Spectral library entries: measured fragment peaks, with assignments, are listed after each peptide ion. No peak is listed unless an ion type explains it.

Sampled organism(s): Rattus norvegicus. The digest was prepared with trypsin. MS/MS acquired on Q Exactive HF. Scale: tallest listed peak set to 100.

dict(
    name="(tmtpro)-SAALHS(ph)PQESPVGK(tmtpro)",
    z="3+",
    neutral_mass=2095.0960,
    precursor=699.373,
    msms=[(110.071, 50, "imm H"), (167.081, 4, "int SP-H2O"), (185.092, 4, "int SP"), (226.118, 16, "int PQ"), (305.064, 4, "int HS(ph)"), (305.214, 25, "tag ion"), (352.735, 6, "y4^2"), (355.161, 8, "int PQE"), (392.246, 13, "b1"), (392.735, 14, "b5^2"), (442.193, 5, "int PQES"), (451.320, 29, "y1"), (463.283, 12, "b2"), (475.772, 12, "b7-H3PO4^2"), (476.234, 15, "b6^2"), (508.341, 62, "y2"), (534.320, 52, "b3"), (539.801, 16, "b8-H3PO4^2"), (564.321, 3, "y8-H2O^2"), (573.327, 5, "y8^2"), (588.789, 7, "b8^2"), (607.409, 16, "y3"), (607.838, 4, "y9-H3PO4^2"), (619.409, 11, "a4"), (647.405, 86, "b4"), (653.310, 7, "b9^2"), (676.370, 16, "y10-H3PO4^2"), (687.821, 6, "b10-H2O^2"), (704.462, 100, "y4"), (745.899, 5, "b12-H3PO4^2"), (756.468, 12, "a5"), (773.485, 3, "y5-H2O"), (784.464, 22, "b5"), (791.493, 50, "y5"), (853.484, 85, "b6-H3PO4"), (902.525, 10, "y6-H2O"), (920.539, 19, "y6"), (1031.569, 4, "y7-NH3"), (1048.593, 6, "y7"), (1145.646, 11, "y8"), (1207.637, 32, "b9-H3PO4"), (1294.672, 18, "b10-H3PO4")]
)
How sure: confident, 99%

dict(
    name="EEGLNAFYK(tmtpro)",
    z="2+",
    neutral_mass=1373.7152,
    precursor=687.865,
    msms=[(120.081, 7, "imm F"), (231.097, 4, "a2"), (241.081, 14, "b2-H2O"), (259.091, 7, "b2"), (285.155, 5, "int GLN"), (298.103, 9, "b3-H2O"), (305.214, 31, "tag ion"), (316.114, 14, "b3"), (356.192, 5, "int GLNA"), (411.187, 4, "b4-H2O"), (451.319, 100, "y1"), (525.230, 4, "b5-H2O"), (526.211, 6, "b5-NH3"), (596.266, 13, "b6-H2O"), (614.281, 4, "b6"), (614.382, 72, "y2"), (761.450, 59, "y3"), (832.487, 27, "y4"), (929.501, 4, "y5-NH3"), (946.531, 27, "y5")]
)
How sure: confident, 99%

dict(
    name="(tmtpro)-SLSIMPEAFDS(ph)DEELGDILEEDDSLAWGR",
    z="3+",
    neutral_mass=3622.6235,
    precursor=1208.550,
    msms=[(120.080, 4, "imm F"), (158.092, 2, "y1-NH3"), (159.091, 2, "imm W"), (175.118, 8, "y1"), (199.107, 2, "int PE-CO"), (215.113, 2, "y2-NH3"), (227.102, 7, "int PE"), (232.140, 27, "y2"), (243.133, 2, "int EL"), (259.092, 2, "int EE"), (286.139, 5, "int LGD"), (298.139, 9, "int PEA"), (305.214, 1, "tag ion"), (392.245, 7, "b1"), (399.222, 2, "int LGDI"), (401.192, 2, "y3-NH3"), (418.219, 20, "y3"), (445.207, 2, "int PEAF"), (489.256, 18, "y4"), (505.329, 9, "b2"), (560.234, 4, "int PEAFD"), (574.350, 4, "b3-H2O"), (592.361, 23, "b3"), (602.339, 5, "y5"), (677.450, 8, "a4"), (687.434, 13, "b4-H2O"), (689.371, 21, "y6"), (705.445, 51, "b4"), (804.398, 14, "y7"), (808.490, 6, "a5"), (818.474, 3, "b5-H2O"), (836.484, 100, "b5"), (919.424, 17, "y8"), (1030.455, 3, "y9-H2O"), (1034.586, 2, "a7"), (1048.467, 22, "y9"), (1062.580, 20, "b7"), (1105.621, 2, "a8"), (1133.617, 20, "b8"), (1159.497, 6, "y10-H2O"), (1177.509, 30, "y10"), (1252.693, 2, "a9"), (1272.582, 3, "y11-H2O"), (1280.686, 12, "b9"), (1290.594, 36, "y11"), (1395.713, 3, "b10"), (1403.678, 13, "y12"), (1518.704, 7, "y13"), (1557.716, 3, "y14-H2O"), (1575.725, 27, "y14"), (1579.757, 2, "b12-H3PO4"), (1688.809, 7, "y15"), (1708.799, 3, "b13-H3PO4"), (1817.854, 2, "y16")]
)
How sure: confident, 99%

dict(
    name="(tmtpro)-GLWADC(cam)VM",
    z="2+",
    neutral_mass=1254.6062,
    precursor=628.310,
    msms=[(150.058, 15, "y1"), (159.092, 30, "imm W"), (249.126, 10, "y2"), (305.214, 15, "tag ion"), (362.235, 19, "b1"), (373.150, 12, "int WAD"), (447.325, 15, "a2"), (475.320, 100, "b2"), (633.404, 22, "a3"), (661.398, 90, "b3"), (732.435, 27, "b4"), (847.462, 65, "b5"), (979.500, 12, "a6"), (1007.497, 12, "b6")]
)
How sure: confident, 99%